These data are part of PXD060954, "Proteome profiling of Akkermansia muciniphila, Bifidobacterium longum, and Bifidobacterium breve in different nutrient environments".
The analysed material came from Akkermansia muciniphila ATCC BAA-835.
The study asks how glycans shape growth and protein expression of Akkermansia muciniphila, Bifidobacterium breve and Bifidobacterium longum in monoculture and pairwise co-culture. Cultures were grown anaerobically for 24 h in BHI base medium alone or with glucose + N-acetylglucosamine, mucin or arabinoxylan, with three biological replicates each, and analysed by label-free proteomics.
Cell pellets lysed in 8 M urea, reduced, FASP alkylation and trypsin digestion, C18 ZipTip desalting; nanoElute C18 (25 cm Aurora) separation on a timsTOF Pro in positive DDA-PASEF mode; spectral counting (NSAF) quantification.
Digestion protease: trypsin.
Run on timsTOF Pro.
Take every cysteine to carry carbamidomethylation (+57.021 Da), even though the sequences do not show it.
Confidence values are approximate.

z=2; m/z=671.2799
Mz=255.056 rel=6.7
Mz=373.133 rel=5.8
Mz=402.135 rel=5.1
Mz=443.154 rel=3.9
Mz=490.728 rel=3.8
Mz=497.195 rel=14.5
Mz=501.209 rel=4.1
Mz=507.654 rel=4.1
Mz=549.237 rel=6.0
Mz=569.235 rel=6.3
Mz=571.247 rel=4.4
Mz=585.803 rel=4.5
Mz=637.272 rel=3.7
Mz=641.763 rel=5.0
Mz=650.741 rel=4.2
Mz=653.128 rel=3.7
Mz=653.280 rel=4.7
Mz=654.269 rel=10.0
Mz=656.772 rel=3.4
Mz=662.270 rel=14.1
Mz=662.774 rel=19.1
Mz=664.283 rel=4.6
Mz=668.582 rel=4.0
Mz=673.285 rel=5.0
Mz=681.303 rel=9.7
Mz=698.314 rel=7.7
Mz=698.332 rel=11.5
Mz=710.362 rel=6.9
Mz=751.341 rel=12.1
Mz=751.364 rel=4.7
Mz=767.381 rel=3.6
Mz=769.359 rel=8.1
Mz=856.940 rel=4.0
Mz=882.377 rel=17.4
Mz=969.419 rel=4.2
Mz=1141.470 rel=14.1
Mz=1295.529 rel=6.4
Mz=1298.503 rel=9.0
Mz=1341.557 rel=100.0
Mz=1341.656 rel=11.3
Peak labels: none made
Top candidate: unidentified
Observed mass: 1340.545 Da